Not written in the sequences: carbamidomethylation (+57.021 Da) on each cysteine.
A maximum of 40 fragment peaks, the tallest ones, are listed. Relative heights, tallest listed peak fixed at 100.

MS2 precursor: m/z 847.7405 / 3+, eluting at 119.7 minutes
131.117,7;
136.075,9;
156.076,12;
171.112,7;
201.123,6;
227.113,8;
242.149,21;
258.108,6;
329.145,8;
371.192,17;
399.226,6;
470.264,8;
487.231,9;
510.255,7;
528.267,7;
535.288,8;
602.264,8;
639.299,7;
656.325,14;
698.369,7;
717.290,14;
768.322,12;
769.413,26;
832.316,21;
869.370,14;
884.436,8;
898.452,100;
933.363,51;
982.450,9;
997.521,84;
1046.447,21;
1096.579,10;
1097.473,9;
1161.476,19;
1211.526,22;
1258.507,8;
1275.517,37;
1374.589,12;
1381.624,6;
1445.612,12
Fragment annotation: 156.076 [y1]; 227.113 [y2]; 487.231 [y4]; 602.264 [y5]; 717.290 [y6]; 832.316 [y7]; 933.363 [y8]; 1046.447 [y9]; 1161.476 [y10]; 1275.517 [y11]; 1374.589 [y12]; 1445.612 [y13]; 242.149 [b2]; 371.192 [b3]; 470.264 [b4]; 656.325 [b6]; 769.413 [b7]; 898.452 [b8]; 997.521 [b9]; 1096.579 [b10]; 869.370 [y8-CH4SO]; 982.450 [y9-CH4SO]; 1097.473 [y10-CH4SO]; 1211.526 [y11-CH4SO]; 1258.507 [y11-NH3]; 1381.624 [y13-CH4SO]; 639.299 [b6-NH3]; 171.112 [int. GL]; 258.108 [int. QE]; 329.145 [int. VND]; 399.226 [int. VEGL]
First choice: IQEVEGLEVVAVNDLTDDDM(+15.99)LAH
Confidence in the match: almost certain
Calculated mass: 2540.1952 Da | Bond coverage: 19 of 22 | Specificity: one end was not made by the enzyme | Order not shown by the fragments: I1-Q2, E5-G6, M20-L21

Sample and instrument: The sample originates from Staphylococcus aureus. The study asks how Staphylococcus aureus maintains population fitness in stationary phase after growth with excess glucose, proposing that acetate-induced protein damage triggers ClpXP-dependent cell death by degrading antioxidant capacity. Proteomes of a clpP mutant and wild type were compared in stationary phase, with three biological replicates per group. The sample was digested using trypsin. Instrument: Orbitrap Fusion Lumos.